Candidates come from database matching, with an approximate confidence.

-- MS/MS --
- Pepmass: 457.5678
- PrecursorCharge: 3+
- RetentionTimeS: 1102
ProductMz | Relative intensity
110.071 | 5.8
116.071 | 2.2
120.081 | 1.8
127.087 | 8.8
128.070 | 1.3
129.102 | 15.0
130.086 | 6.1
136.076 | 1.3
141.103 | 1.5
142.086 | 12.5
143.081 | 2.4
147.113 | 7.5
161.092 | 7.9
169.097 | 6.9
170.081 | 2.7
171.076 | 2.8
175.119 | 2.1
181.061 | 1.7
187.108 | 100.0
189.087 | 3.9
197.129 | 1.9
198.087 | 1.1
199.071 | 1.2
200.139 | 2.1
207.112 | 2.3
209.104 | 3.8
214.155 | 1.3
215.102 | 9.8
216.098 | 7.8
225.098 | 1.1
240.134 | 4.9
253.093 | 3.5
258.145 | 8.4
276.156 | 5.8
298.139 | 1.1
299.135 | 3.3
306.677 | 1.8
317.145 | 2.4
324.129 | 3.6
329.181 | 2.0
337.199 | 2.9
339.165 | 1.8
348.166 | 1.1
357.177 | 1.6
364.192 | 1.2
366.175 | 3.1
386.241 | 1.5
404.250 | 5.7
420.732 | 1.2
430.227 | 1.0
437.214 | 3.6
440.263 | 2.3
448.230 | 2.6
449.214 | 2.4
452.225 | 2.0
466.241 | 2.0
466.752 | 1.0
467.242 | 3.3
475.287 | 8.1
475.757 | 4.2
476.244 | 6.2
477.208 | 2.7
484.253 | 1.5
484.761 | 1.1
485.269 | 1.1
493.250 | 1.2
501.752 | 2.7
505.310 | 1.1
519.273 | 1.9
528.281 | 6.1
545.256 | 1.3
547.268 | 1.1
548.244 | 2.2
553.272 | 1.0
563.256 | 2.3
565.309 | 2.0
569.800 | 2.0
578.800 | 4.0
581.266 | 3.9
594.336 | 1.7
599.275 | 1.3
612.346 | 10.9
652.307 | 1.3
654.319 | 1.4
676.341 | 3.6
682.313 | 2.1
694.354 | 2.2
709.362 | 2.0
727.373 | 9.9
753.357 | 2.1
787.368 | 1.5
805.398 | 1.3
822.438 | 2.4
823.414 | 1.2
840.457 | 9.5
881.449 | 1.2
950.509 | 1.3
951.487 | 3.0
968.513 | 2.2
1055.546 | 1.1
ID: DVTSQLDHAKEK (prob. 99%)
PTMs: none
Molecular formula: C57H95N17O22
Theoretical neutral mass: 1369.6838 Da
Bond coverage: 10 of 11
Order not shown by the fragments: D1-V2
Peak identities: immonium H at 110.071, y1-H2O at 129.102, y1-NH3 at 130.086, y1 at 147.113, TS-CO internal at 161.092, TS-H2O internal at 171.076, a2 at 187.108, TS internal at 189.087, SQ-H2O internal at 198.087, AK internal at 200.139, HA internal at 209.104, b2 at 215.102, SQ internal at 216.098, DH-CO internal at 225.098, DH internal at 253.093, y2-H2O at 258.145, y2 at 276.156, b3-H2O at 298.139, TSQ-H2O internal at 299.135, y5 2+ at 306.677, TSQ internal at 317.145, DHA internal at 324.129, SQL internal at 329.181, HAK internal at 337.199, QLD internal at 357.177, y6 2+ at 364.192, LDH internal at 366.175, y3-H2O at 386.241, y3 at 404.250, y7 2+ at 420.732, TSQL internal at 430.227, LDHA internal at 437.214, DHAK internal at 452.225, HAKE internal at 466.241, y4 at 475.287, y8-H2O 2+ at 475.757, y8-NH3 2+ at 476.244, y8 2+ at 484.761, y9-H2O 2+ at 519.273, y9 2+ at 528.281, y10-H2O 2+ at 569.800, y10 2+ at 578.800, y5-H2O at 594.336, y5 at 612.346, y6-H2O at 709.362, y6 at 727.373, y7 at 840.457, y8-H2O at 950.509, y8-NH3 at 951.487, y8 at 968.513, y9 at 1055.546

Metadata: Fragmented by HCD. Material: synthetic peptides.